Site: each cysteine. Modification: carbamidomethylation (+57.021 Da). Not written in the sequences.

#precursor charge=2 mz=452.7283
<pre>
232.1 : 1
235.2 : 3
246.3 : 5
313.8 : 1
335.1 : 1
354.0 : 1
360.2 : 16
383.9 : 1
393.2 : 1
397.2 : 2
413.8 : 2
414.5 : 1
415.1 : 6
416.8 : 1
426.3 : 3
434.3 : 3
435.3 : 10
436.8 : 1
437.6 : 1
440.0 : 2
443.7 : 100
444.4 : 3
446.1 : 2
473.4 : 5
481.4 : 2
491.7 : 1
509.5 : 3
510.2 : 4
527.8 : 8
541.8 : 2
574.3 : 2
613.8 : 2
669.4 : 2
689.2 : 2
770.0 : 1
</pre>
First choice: QSDTLNAR [confident, 99%]
Molecular formula: C35H61N13O15; Calculated monoisotopic mass: 903.4410 Da; Precursor error: +1.1 ppm; Matched intensity: 66%; Bond coverage: 4 of 7; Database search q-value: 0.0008; Protein match: Large ribosomal subunit assembly factor BipA (bipA, A0A2T5IRC9); Location: 30-37; Species: Trichococcus patagoniensis; Measured neutral mass: 903.442 Da
Assigned peaks: 246.3 is y2; 360.2 is y3; 473.4 is y4; 689.2 is y6; 415.1 is b4-NH3; 443.7 is precursor-H2O^2+

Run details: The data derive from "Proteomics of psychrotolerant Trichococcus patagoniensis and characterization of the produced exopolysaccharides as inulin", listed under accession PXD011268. Species sampled: Trichococcus patagoniensis. Experimental condition: strain: DSM 18806T; material: cells; treatment: growth at 0 °C; extract: French press lysate, in-gel tryptic digest; fraction: gel slice a. Digestion protease: trypsin. Instrument used: LTQ Orbitrap. Fragmentation used: CID. Expect fragment mass errors of up to 0.5 m/z.